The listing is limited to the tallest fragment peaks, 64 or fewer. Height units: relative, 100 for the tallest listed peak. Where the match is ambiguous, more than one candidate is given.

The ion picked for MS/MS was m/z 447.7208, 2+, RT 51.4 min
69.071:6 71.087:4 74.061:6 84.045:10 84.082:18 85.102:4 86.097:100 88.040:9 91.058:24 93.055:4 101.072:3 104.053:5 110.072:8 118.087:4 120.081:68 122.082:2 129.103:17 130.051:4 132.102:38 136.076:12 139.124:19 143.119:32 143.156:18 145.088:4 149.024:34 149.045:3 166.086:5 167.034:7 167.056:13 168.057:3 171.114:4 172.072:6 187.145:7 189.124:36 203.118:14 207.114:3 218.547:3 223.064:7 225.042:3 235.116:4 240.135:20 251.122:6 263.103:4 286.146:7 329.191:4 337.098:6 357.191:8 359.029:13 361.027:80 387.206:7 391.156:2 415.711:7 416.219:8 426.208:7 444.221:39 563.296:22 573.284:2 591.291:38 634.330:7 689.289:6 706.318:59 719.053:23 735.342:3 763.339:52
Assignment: REASFDGI (0.99)
Molecular formula: C38H59N11O14 | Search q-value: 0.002 | Taxon: Homo sapiens | Order not fixed by the main ion series: R1-A3
Peak identities: 132.102 [y1] | 189.124 [y2] | 357.191 [b3] | 444.221 [b4] | 591.291 [b5] | 706.318 [b6] | 763.339 [b7] | 171.114 [y2-H2O] | 426.208 [b4-H2O] | 573.284 [b5-H2O] | 689.289 [b6-NH3] | 329.191 [a3] | 563.296 [a5] | 735.342 [a7] | 263.103 [internal FD] | 84.045 [immonium E-H2O] | 86.097 [immonium L/I] | 88.040 [immonium D] | 120.081 [immonium F]

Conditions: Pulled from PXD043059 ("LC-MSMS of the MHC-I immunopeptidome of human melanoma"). The specimen is from Homo sapiens. Sample details: extract: MHC class I immunoprecipitated peptides. No protease step here; the peptides were measured undigested. Run on orbitrap.